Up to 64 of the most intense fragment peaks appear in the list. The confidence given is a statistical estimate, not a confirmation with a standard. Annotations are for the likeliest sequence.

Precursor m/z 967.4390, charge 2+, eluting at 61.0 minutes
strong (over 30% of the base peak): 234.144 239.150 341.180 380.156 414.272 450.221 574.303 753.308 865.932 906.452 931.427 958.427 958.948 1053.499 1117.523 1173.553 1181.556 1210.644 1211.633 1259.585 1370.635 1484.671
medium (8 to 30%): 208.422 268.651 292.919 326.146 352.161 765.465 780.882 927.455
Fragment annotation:
234.144 → y(2) +SK
450.221 → y(4) +SE
753.308 → y(7) +GMD
906.452 → b(7)
1053.499 → b(8) +F
1181.556 → b(9) +Q
1484.671 → b(12) +GMD
239.150 → b(2)-NH3
958.427 → precursor-H2O++
Best match: VRPYFNEFQGMDSESK (prob. 90%)
Modified residues: none
Chemical formula: C85H124N22O28S
Calculated monoisotopic mass: 1932.8676 Da
Share of listed intensity explained: 36%
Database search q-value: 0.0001
Precursor neutral mass: 1932.863 Da
Probably mixed in: GPNGASAGVAAQHSQC(cam)FAAWYGHC(cam)PGLK [z=3] - b(4) 326.146, y(4) 414.272, y(5) 574.303, y(9) 1117.523

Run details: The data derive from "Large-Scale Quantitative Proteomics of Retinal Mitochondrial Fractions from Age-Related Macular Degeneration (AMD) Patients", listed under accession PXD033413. Derived from Homo sapiens. The sample: material: retinal pigment epithelium, organelle-enriched fraction; clinical group: early AMD (Minnesota Grading System stage 2). Protein cleavage by trypsin. Acquired on Orbitrap Fusion Lumos.